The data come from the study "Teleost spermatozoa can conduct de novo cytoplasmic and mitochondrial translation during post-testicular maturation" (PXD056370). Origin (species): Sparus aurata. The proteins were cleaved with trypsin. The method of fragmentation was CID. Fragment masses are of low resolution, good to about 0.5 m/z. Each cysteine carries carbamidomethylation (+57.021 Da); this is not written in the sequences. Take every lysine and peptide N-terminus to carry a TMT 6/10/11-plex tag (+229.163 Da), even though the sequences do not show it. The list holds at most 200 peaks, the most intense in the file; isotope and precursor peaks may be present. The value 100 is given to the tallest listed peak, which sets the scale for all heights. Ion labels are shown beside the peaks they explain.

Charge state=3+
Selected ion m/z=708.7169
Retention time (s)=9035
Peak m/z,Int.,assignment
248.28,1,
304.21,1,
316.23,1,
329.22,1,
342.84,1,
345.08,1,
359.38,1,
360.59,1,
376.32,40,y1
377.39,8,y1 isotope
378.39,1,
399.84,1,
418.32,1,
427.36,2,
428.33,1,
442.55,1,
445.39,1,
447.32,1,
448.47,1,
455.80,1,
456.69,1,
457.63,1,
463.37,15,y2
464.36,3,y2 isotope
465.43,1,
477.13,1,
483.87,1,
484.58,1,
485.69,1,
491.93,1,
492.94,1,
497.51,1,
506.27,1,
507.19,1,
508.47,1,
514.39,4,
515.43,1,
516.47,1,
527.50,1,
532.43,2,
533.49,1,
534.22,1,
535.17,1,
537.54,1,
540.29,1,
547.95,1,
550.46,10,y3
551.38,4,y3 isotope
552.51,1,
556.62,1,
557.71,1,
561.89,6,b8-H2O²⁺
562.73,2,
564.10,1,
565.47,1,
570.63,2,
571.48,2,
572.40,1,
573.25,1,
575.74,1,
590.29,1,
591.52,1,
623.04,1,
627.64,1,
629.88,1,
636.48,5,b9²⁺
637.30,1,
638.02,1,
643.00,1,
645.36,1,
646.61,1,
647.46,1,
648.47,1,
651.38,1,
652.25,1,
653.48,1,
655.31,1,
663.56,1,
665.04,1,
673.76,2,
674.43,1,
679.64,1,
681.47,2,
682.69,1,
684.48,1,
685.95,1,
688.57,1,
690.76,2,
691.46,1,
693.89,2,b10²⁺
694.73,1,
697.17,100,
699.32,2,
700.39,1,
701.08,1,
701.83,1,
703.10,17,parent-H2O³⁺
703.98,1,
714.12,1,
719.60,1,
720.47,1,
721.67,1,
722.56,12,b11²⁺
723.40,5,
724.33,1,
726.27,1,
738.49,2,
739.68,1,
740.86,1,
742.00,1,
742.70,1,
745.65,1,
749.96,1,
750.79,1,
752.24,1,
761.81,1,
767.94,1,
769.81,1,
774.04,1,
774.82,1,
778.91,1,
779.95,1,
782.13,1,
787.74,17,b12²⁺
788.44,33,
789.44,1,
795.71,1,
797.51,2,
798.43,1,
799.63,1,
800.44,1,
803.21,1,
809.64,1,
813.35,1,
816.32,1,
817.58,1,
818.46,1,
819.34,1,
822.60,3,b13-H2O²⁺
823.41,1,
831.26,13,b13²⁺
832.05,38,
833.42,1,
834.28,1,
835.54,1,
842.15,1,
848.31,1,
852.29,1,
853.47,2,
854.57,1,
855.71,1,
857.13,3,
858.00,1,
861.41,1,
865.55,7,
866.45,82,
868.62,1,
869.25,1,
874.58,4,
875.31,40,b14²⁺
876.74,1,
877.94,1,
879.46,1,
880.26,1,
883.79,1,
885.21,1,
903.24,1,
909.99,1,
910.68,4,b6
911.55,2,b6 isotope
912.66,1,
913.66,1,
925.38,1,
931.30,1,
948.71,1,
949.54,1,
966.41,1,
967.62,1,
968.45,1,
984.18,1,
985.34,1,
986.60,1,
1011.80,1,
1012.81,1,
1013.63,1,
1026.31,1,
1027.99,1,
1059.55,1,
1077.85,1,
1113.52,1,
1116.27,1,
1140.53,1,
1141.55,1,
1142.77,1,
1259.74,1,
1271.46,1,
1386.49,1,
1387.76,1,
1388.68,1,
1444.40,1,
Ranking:
* VINQILTEMDGMSSK (confidence 0.90)
Mods: only the fixed ones
Molecular formula: C85[13C]8H160N20[15N]2O29S2
Calculated monoisotopic mass: 2123.1372 Da
Precursor error: -3.9 ppm
Share of listed intensity explained: 35%
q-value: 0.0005
Protein: Transitional endoplasmic reticulum ATPase (VCP, A0A671VWG5)
Organism: Sparus aurata
Neutral mass: 2123.129 Da